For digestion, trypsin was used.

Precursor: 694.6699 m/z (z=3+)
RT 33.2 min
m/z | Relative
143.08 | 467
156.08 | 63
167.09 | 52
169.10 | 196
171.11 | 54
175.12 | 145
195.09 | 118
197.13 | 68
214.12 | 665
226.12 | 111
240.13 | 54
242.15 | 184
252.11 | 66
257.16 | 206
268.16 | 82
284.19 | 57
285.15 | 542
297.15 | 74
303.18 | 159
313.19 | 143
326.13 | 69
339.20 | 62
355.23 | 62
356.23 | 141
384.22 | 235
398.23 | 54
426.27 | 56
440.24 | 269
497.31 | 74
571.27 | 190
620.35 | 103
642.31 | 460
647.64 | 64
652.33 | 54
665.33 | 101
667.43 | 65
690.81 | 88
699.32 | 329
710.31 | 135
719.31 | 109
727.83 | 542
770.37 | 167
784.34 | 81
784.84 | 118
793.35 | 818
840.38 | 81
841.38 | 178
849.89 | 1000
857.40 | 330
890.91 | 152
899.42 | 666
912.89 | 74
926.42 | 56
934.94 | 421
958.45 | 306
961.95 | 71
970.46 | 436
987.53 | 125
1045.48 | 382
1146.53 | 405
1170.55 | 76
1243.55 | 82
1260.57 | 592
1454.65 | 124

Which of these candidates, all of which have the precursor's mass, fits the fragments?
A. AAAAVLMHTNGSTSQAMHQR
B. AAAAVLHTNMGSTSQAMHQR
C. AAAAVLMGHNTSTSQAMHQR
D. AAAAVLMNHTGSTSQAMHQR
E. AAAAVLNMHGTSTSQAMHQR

Option: C; peptide: AAAAVLMGHNTSTSQAMHQR.

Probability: 99%
Labelled peaks:
- y1, 175.12
- y2, 303.18
- y3, 440.24
- y4, 571.27
- y5, 642.31
- y6, 770.37
- y7, 857.40
- y8, 958.45
- y9, 1045.48
- y10, 1146.53
- y11, 1260.57
- y12 2+, 699.32
- y13, 1454.65
- y13 2+, 727.83
- y14 2+, 793.35
- y15 2+, 849.89
- y16 2+, 899.42
- y17 2+, 934.94
- y18 2+, 970.46
- b2, 143.08
- b3, 214.12
- b4, 285.15
- b5, 384.22
- b6, 497.31
- y7-NH3, 840.38
- y11-NH3, 1243.55
- y12-NH3 2+, 690.81
- y13-NH3 2+, 719.31
- y14-H2O 2+, 784.34
- y14-NH3 2+, 784.84
- y15-NH3 2+, 841.38
- y16-NH3 2+, 890.91
- y18-NH3 2+, 961.95
- a4, 257.16
- a5, 356.23
- internal GH-CO, 167.09
- internal AV, 171.11
- internal GH, 195.09
- internal AAV, 242.15
- internal HN, 252.11
- internal AVL, 284.19
- internal AAAV, 313.19
- internal MGH, 326.13
- internal AAVL, 355.23